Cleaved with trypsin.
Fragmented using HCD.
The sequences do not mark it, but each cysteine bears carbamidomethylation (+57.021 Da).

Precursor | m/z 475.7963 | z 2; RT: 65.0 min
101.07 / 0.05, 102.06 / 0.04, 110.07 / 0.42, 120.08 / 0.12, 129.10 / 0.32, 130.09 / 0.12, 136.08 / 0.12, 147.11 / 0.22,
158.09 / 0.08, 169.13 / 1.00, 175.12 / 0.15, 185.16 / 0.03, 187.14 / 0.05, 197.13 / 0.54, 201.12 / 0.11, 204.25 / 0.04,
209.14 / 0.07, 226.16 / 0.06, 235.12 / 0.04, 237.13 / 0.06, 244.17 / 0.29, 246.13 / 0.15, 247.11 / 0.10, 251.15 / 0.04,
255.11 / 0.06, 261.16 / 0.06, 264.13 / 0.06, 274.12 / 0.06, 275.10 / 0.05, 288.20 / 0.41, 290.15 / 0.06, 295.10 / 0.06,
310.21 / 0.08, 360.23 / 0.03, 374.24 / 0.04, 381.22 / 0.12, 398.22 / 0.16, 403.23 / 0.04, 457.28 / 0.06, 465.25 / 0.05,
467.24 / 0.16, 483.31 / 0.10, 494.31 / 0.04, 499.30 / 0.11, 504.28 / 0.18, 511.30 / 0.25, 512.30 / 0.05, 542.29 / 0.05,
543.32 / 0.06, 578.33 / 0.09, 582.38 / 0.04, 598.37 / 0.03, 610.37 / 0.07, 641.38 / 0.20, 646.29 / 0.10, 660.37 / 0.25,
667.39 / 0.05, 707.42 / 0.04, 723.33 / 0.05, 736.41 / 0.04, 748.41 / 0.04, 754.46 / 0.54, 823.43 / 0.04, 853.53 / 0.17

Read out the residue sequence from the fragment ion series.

Precursor at m/z 475.7963 and 2+, hence neutral mass 949.578 Da.

y-ion ladder, read starting at the C-terminus, from H2O plus a proton (19.018):
y1 147.11: +128.09 = K
y2 244.17: +97.06 = P
y3 381.22: +137.05 = H
y4 494.31: +113.09 = L/I
y5 641.38: +147.07 = F
y6 754.46: +113.08 = L/I
y7 853.53: +99.07 = V
Delta (MH+ - last y): 97.06 = P

b series, N-terminal end first, starting from the mass of a proton (1.007):
b2 197.13: +196.12 = a gap, perhaps P + V
b3 310.21: +113.08 = L/I
b4 457.28: +147.07 = F
b6 707.42: +250.14 = a gap, perhaps H + L/I
What is left from the last b ion to MH+ less water: 225.15 = a gap, perhaps K + P

The match is PVIFLHPK (calculated mass 949.575 Da). Telling L from I takes more than these masses.

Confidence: very high
Fragment assignments:
m/z 110.07: imm H
m/z 120.08: imm F
m/z 129.10: y1-H2O
m/z 130.09: y1-NH3
m/z 147.11: y1
m/z 169.13: a2
m/z 197.13: b2
m/z 226.16: y2-H2O
m/z 235.12: internal HP
m/z 244.17: y2
m/z 251.15: internal LH
m/z 261.16: internal IF
m/z 310.21: b3
m/z 374.24: internal IFL
m/z 381.22: y3
m/z 398.22: internal FLH
m/z 457.28: b4
m/z 494.31: y4
m/z 511.30: internal IFLH
m/z 641.38: y5
m/z 707.42: b6
m/z 754.46: y6
m/z 853.53: y7